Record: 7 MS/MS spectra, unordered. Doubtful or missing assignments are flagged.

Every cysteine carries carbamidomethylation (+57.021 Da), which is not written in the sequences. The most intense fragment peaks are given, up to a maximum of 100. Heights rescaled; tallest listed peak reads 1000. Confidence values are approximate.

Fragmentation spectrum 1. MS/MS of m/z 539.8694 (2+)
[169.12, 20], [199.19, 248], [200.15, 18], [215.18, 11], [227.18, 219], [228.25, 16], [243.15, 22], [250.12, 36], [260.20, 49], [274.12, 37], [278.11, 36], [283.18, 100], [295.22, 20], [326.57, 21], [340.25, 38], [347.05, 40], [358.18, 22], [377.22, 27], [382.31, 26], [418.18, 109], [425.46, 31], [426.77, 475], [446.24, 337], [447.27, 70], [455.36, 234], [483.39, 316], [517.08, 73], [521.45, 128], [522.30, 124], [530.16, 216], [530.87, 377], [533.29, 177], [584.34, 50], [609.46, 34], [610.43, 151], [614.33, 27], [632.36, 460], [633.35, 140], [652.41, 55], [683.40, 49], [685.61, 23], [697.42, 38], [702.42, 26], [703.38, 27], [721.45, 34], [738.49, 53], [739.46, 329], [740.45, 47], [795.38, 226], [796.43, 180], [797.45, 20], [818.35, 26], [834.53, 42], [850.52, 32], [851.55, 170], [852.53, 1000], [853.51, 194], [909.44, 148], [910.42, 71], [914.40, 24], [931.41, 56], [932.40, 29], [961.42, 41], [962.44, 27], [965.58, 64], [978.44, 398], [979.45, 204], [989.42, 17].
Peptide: LLLEDLVK[+4.0251]K[+4.0251] (prob. 0.99)
Peak identities: 199.19 a(2)+ | 227.18 b(2)+ | 283.18 y(2)+ | 340.25 b(3)+ | 382.31 y(3)+ | 426.77 y(7)++ | 483.39 y(8)++ | 530.87 prec-H2O++ | 584.34 b(5)+ | 610.43 y(5)+ | 697.42 b(6)+ | 721.45 y(6)-H2O+ | 739.46 y(6)+ | 740.45 y(6)+ isotope | 834.53 y(7)-H2O+ | 852.53 y(7)+ | 853.51 y(7)+ isotope | 965.58 y(8)+

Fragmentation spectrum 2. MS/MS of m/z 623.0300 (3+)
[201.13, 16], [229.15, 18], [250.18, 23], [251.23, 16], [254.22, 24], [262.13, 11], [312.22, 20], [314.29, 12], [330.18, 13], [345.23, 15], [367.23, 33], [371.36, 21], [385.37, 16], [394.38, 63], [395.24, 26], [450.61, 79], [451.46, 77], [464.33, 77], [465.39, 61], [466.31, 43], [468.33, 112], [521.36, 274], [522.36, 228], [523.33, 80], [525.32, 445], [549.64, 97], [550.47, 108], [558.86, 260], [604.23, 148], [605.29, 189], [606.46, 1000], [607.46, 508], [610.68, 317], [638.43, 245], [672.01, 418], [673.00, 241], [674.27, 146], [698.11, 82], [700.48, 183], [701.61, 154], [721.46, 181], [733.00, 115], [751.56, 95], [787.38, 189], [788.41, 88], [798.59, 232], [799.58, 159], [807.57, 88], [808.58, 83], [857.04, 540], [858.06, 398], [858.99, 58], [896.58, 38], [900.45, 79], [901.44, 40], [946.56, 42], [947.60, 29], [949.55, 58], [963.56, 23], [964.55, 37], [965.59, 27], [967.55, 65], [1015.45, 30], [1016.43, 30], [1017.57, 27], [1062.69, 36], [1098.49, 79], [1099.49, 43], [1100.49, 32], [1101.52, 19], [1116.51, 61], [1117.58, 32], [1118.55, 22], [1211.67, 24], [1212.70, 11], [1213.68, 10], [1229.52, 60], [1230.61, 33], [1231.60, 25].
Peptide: CTADILLLDTLLGTLVK[+8.0142] (prob. 0.99)
Peak identities: 254.22 y(2)+ | 262.13 b(2)+ | 367.23 y(3)+ | 468.33 y(4)+ | 525.32 y(5)+ | 558.86 b(10)++ | 606.46 b(11)-H2O++ | 638.43 y(6)+ | 672.01 b(12)++ | 674.27 b(6)+ | 700.48 b(13)++ | 751.56 y(7)+ | 787.38 b(7)+ | 788.41 b(7)+ isotope | 798.59 b(15)-H2O++ | 807.57 b(15)++ | 857.04 b(16)++ | 900.45 b(8)+ | 901.44 b(8)+ isotope | 949.55 y(9)-H2O+ | 967.55 y(9)+ | 1015.45 b(9)+ | 1062.69 y(10)-H2O+ | 1098.49 b(10)-H2O+ | 1099.49 b(10)-H2O+ isotope | 1116.51 b(10)+ | 1117.58 b(10)+ isotope | 1211.67 b(11)-H2O+ | 1212.70 b(11)-H2O+ isotope | 1229.52 b(11)+ | 1230.61 b(11)+ isotope

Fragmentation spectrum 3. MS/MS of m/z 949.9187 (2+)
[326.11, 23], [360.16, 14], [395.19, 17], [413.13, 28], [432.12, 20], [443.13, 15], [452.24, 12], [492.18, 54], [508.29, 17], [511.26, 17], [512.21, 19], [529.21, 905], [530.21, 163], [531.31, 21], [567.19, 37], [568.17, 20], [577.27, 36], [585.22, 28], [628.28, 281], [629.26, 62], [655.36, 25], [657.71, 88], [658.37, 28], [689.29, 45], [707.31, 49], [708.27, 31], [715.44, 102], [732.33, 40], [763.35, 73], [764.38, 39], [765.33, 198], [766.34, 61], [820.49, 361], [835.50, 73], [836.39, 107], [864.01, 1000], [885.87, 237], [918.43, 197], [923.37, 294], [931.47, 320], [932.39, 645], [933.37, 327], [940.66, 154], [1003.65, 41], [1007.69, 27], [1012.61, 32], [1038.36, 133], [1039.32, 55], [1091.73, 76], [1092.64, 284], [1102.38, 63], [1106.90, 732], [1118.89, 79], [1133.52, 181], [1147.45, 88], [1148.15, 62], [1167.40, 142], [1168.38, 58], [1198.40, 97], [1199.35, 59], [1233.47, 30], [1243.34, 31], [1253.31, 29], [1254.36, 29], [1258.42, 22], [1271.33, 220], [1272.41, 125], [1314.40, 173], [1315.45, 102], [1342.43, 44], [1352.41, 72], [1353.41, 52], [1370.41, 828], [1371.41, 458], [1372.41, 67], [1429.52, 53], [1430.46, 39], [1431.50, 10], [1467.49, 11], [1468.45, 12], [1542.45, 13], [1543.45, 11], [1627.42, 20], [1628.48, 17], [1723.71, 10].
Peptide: GDSPIDFEDSAHVPCPR (prob. 0.99)
Peak identities: 432.12 y(3)+ | 529.21 y(4)+ | 530.21 y(4)+ isotope | 567.19 b(6)-H2O+ | 585.22 b(6)+ | 628.28 y(5)+ | 629.26 y(5)+ isotope | 657.71 y(11)++ | 715.44 y(12)++ | 732.33 b(7)+ | 765.33 y(6)+ | 766.34 y(6)+ isotope | 820.49 y(14)++ | 836.39 y(7)+ | 864.01 y(15)++ | 923.37 y(8)+ | 940.66 prec-H2O++ | 1038.36 y(9)+ | 1039.32 y(9)+ isotope | 1167.40 y(10)+ | 1168.38 y(10)+ isotope | 1243.34 a(12)+ | 1271.33 b(12)+ | 1272.41 b(12)+ isotope | 1314.40 y(11)+ | 1315.45 y(11)+ isotope | 1342.43 a(13)+ | 1352.41 b(13)-H2O+ | 1353.41 b(13)-H2O+ isotope | 1370.41 b(13)+ | 1371.41 b(13)+ isotope | 1429.52 y(12)+ | 1430.46 y(12)+ isotope | 1467.49 b(14)+ | 1468.45 b(14)+ isotope

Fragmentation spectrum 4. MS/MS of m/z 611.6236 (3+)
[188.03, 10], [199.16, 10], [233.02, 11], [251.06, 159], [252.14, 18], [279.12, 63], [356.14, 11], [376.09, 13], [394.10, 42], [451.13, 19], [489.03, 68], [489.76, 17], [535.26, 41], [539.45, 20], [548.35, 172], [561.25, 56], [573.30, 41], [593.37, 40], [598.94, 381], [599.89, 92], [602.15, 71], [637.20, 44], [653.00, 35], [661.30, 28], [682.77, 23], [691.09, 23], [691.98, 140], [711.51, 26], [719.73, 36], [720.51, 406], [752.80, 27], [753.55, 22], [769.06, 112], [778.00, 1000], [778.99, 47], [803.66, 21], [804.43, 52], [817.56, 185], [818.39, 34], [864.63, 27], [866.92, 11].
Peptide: DYDGWTPLHAAAHWGK[+8.0142] (prob. 0.90)
Peak identities: 251.06 a(2)+ | 279.12 b(2)+ | 394.10 b(3)+ | 451.13 b(4)+ | 535.26 y(4)+ | 548.35 y(10)++ | 598.94 y(11)++ | 637.20 b(5)+ | 691.98 y(12)++ | 720.51 y(13)++ | 769.06 y(14)-H2O++ | 778.00 y(14)++

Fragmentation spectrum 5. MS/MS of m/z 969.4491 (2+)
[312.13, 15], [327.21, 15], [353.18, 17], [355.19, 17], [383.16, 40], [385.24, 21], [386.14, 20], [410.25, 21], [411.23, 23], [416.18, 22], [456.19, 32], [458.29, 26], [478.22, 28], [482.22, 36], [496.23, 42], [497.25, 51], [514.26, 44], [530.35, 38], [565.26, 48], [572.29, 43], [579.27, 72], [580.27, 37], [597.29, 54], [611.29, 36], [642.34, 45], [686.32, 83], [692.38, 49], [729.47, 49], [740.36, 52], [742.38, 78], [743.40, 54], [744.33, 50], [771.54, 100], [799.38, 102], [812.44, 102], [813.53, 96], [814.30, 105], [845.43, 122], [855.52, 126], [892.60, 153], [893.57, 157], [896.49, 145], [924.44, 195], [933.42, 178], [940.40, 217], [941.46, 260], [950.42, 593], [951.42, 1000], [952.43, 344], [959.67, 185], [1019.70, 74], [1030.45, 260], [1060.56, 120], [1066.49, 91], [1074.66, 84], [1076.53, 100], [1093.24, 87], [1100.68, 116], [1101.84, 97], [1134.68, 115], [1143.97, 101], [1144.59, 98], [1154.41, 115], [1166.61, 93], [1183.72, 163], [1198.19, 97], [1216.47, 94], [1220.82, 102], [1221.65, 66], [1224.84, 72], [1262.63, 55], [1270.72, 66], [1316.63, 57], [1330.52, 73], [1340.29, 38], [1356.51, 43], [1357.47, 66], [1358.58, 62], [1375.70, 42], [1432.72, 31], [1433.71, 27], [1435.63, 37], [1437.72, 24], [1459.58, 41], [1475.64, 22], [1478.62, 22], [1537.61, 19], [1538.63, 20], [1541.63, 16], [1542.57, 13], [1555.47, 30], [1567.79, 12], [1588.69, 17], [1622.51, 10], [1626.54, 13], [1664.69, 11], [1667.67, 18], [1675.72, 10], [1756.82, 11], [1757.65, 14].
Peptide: LFSMENWGGATFDVAMR[+6.0201] (prob. 0.90)
Peak identities: 312.13 y(2)+ | 383.16 y(3)+ | 482.22 y(4)+ | 579.27 y(5)-H2O+ | 597.29 y(5)+ | 845.43 y(7)+ | 1030.45 y(10)+ | 1076.53 b(10)-NH3+ | 1093.24 b(10)+ | 1166.61 a(11)+ | 1216.47 y(11)+ | 1330.52 y(12)+ | 1459.58 y(13)+

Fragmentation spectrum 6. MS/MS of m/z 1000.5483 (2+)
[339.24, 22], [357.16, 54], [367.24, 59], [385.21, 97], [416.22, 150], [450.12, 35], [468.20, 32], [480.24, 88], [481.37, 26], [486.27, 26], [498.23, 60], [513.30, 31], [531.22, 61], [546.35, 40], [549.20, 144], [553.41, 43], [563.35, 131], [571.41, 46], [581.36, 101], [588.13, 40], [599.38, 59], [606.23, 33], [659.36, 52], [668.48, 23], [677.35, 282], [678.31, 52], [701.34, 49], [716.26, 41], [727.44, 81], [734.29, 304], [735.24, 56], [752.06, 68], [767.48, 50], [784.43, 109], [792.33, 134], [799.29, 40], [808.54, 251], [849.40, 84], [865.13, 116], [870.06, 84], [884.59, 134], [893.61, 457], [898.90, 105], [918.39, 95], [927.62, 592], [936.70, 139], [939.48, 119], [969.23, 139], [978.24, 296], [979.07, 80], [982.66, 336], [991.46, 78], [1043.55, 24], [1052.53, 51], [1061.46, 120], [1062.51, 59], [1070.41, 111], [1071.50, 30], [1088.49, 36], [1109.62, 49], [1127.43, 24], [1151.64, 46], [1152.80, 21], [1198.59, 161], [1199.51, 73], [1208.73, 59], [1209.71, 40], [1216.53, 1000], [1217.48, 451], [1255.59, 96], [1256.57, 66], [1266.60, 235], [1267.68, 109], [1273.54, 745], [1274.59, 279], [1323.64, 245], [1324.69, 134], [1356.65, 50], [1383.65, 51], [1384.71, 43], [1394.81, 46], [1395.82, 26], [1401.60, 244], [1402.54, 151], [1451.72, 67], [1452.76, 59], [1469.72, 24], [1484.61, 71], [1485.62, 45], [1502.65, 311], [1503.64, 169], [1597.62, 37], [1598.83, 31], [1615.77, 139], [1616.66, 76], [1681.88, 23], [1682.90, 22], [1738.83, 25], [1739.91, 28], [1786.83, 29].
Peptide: no peptide assigned

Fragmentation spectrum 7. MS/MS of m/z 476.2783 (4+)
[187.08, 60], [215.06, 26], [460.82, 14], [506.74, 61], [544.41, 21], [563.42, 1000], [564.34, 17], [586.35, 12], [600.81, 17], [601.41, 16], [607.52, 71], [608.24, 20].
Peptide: TIGILTK[+4.0251]PDLMDR[+6.0201]GTEK[+4.0251] (prob. 0.70)
Peak identities: 187.08 a(2)+ | 215.06 b(2)+ | 506.74 y(13)+++ | 544.41 y(14)+++ | 563.42 y(15)+++

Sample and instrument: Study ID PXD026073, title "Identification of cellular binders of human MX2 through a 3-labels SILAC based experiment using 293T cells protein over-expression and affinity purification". The origin of the sample is Homo sapiens. For digestion, trypsin was used. The spectra were recorded on LTQ Orbitrap Velos. Fragment m/z values are accurate only to about 0.5.